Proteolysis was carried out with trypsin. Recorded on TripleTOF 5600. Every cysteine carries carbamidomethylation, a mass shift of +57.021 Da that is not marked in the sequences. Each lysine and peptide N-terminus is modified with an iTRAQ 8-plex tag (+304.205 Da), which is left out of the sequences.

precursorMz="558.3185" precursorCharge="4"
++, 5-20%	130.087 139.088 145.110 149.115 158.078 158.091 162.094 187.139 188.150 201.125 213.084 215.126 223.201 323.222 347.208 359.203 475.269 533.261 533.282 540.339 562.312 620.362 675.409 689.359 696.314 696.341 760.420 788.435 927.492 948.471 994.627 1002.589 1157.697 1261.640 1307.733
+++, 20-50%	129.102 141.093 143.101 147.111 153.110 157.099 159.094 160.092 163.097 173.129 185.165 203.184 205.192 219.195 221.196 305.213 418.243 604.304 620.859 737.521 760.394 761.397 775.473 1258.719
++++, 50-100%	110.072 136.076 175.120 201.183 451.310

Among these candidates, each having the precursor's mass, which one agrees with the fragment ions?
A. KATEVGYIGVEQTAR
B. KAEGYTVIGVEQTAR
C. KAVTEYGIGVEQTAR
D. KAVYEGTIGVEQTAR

Answer: B, KAEGYTVIGVEQTAR.

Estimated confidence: 0.99
Assigned peaks:
175.120: y1
347.208: y3
475.269: y4
604.304: y5
760.394: y7
737.521: b1
994.627: b4
1157.697: b5
1258.719: b6
158.091: y1-NH3
620.859: b6-H2O 2+
136.076: imm(Y)